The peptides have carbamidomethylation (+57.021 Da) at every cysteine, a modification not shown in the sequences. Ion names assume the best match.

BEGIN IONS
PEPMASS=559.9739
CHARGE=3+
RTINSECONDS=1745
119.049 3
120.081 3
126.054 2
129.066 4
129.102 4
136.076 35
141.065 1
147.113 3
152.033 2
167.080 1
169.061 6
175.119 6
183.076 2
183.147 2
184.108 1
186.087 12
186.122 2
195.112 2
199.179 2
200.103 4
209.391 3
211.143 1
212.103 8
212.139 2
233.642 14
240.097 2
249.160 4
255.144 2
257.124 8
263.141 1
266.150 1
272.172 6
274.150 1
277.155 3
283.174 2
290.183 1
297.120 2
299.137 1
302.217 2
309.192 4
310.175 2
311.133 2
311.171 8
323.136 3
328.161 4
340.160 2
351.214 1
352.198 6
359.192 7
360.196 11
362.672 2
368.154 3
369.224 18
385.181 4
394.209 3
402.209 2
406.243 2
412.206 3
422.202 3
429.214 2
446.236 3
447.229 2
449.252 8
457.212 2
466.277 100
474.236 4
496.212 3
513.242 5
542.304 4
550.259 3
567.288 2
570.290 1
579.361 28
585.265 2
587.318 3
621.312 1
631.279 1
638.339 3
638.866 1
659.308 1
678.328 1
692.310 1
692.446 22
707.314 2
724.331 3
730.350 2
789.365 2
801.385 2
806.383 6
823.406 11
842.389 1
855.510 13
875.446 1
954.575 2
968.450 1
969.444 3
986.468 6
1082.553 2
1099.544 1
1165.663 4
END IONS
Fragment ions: none made
Ranked matches: unknown

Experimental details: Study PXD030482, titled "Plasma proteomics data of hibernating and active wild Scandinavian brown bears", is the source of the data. The biological source of the sample is Ursus arctos arctos. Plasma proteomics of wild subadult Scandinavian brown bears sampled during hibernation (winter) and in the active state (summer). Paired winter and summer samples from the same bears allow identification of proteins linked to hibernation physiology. EDTA plasma denatured with deoxycholate, reduced, alkylated, 50K MWCO filtration, permeate trypsin digested, StageTip desalted; nanoLC (C18, 60 min gradient) Q Exactive HF, data-dependent top-20 HCD, positive mode. Experimental condition: material: blood plasma (EDTA); extract: 50K MWCO filter permeate. enzyme=trypsin. Tandem mass spectra were obtained on Q Exactive HF by means of HCD fragmentation.